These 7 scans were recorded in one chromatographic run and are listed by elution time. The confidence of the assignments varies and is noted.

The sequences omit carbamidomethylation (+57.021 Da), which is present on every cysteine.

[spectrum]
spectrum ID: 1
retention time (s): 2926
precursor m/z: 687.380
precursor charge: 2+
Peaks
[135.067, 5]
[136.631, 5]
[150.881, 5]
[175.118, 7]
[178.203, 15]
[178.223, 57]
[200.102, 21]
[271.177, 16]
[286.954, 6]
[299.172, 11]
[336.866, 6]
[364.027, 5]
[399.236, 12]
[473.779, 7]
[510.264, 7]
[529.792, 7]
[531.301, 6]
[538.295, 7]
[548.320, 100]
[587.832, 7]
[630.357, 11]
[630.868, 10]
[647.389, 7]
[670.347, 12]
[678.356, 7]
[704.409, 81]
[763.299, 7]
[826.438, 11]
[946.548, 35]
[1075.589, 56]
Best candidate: AGAVEK(+114.04)GVPLYR, 99%
Modified residues: a diglycine remnant of ubiquitin on K6; Measured neutral mass: 1372.745 Da; Order not fixed by the main ion series: A1-A3, P9-Y11
Interpreted peaks:
548.320  y4
704.409  y6
1075.589  y8
946.548  y7
200.102  b3
271.177  a4
399.236  K(+114.04)GV internal
670.347  b6
299.172  b4
826.438  b8
630.357  y5-NH3
587.832  y9²⁺
538.295  y8²⁺
647.389  y5
529.792  y8-NH3²⁺
175.118  y1
473.779  y7²⁺
531.301  y4-NH3

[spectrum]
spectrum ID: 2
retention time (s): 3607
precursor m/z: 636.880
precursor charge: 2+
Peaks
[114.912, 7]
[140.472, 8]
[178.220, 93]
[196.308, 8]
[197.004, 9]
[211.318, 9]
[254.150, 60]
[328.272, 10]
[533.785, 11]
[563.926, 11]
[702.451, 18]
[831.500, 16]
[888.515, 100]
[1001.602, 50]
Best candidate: GTLLGESLK(+114.04)LK, 70% / GTLLGESLKLK(+114.04), 20%
Positional isomers that this scan does not fully resolve.
Measured neutral mass: 1271.745 Da
Interpreted peaks under the best match:
888.515  y7
254.150  b3-H2O
1001.602  y8
702.451  y5
831.500  y6

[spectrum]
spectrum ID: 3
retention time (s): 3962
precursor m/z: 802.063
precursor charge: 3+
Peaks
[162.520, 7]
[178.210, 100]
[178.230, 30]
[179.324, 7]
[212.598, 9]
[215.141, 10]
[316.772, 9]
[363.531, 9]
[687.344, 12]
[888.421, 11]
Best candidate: ELVTK(+114.04)NPFTLGDSSNPGQTER, 60%
Measured neutral mass: 2403.167 Da
Interpreted peaks:
687.344  y6
888.421  y8
215.141  a2

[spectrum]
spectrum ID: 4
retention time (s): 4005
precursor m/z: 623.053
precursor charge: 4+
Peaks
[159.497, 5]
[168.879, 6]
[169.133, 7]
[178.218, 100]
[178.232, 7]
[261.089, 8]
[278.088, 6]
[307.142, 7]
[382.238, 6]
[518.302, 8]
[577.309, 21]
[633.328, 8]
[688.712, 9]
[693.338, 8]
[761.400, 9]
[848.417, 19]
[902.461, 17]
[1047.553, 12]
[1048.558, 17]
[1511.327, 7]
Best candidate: MEGLECHVFIGGTPLSQDK(+114.04)TR, 90%
Modified residues: a diglycine remnant of ubiquitin on K19; Measured neutral mass: 2488.183 Da; Order not fixed by the main ion series: M1-E2, G3-L15, S16-Q17, K19-R21
Interpreted peaks:
848.417  y6
518.302  y3
633.328  y4
261.089  b2

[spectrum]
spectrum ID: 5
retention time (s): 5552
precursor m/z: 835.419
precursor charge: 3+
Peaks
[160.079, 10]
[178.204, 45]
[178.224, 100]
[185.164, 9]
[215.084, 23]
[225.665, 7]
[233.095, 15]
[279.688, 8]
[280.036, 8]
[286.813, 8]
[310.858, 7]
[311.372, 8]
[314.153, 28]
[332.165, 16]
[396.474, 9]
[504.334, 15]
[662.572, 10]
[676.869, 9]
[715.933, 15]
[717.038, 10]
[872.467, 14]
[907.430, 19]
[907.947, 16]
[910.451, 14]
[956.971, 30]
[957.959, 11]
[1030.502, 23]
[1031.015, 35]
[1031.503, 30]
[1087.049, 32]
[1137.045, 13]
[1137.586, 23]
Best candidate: MTVLFVYNGPHMLEPNTWNLK, 90%
Modified residues: none; Measured neutral mass: 2503.235 Da; Order not fixed by the main ion series: M1-T2, Y7-E14, P15-K21
Interpreted peaks:
1087.049  y18²⁺
956.971  y16²⁺
314.153  b3-H2O
1030.502  y17²⁺
215.084  b2-H2O
907.430  y15²⁺
332.165  b3
233.095  b2
872.467  y7

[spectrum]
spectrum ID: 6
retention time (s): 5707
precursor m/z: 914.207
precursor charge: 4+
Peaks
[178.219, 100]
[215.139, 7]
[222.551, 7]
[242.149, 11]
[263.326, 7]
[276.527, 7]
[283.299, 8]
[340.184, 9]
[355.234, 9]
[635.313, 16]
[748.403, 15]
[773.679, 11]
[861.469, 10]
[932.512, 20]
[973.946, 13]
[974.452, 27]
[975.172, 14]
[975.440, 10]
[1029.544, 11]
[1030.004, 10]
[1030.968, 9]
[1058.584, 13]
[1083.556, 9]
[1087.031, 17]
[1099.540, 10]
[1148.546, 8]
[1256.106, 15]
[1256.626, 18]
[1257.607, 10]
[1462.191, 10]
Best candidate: ITSGPFEPDLYKSEMEVQDAELK(+114.04)ALLQSSASR, 40% / ITSGPFEPDLYK(+114.04)SEMEVQDAELKALLQSSASR, 15%
Positional isomers that this scan does not fully resolve.
Measured neutral mass: 3652.799 Da
Interpreted peaks under the best match:
932.512  y9
635.313  y6
748.403  y7
861.469  y8
215.139  b2

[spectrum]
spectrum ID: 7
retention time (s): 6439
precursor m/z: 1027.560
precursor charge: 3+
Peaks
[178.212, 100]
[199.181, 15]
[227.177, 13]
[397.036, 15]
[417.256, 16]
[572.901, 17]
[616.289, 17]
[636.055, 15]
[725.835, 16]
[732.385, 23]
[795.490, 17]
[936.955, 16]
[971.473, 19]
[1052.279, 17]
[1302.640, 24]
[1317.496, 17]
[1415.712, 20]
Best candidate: IIELLNVTELTQNALINDELVEWK(+114.04)R, 90%
Modified residues: a diglycine remnant of ubiquitin on K24; Measured neutral mass: 3079.658 Da; Order not fixed by the main ion series: E3-V7, T8-L15, N17-V21, E22-W23, K24-R25
Interpreted peaks:
1302.640  y9
732.385  y4
1415.712  y10
795.490  b7
417.256  y2
199.181  a2
227.177  b2

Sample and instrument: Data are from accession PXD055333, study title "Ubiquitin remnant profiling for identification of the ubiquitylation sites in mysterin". Organism of origin: Homo sapiens. The study maps ubiquitylation sites in the ubiquitin ligase mysterin by ubiquitin remnant (K-ε-GG) profiling. HEK293T cells transiently expressed FLAG-tagged wild-type mysterin or its RING finger, RZ finger, ATPase, or combined mutants, or an empty mock control, each in duplicate. Peptides were generated by digestion with trypsin. Instrument used: Orbitrap Fusion Lumos. Fragmentation used: HCD.